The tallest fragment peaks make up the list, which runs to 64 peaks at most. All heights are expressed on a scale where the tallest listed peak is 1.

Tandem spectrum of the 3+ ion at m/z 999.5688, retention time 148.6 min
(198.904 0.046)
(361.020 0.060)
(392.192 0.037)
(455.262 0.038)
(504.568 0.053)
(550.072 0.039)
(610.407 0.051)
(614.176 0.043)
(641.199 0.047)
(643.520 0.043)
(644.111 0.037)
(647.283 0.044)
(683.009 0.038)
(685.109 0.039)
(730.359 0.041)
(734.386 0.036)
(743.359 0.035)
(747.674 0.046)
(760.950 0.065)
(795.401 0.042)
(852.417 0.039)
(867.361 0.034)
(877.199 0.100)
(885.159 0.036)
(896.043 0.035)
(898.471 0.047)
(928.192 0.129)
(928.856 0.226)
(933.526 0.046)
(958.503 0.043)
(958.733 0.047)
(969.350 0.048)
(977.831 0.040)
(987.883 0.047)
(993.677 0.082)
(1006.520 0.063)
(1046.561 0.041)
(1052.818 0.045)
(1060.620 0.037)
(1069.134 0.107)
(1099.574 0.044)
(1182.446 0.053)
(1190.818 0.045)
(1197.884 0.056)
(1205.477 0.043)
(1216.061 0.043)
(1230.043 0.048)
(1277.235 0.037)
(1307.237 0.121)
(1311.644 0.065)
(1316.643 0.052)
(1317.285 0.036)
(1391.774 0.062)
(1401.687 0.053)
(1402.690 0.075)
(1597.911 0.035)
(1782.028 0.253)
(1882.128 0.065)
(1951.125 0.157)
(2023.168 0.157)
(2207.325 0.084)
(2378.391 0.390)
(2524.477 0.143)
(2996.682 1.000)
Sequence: TIIGSFNGALAAVPVQDLGSTVIKEVLKR (tentative)
Observed mass: 2995.685 Da
What each peak is: 928.192 (y27³⁺), 1099.574 (b12-NH3), 1391.774 (y27²⁺), 1782.028 (y16), 2023.168 (y19), 2207.325 (y21), 2378.391 (y23), 2996.682 (parent)

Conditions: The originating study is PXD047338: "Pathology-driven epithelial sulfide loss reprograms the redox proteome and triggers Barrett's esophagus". Species: Homo sapiens. Experimental condition: material: esophageal biopsy. Proteins were digested with trypsin. Spectra were acquired on timsTOF Pro 2.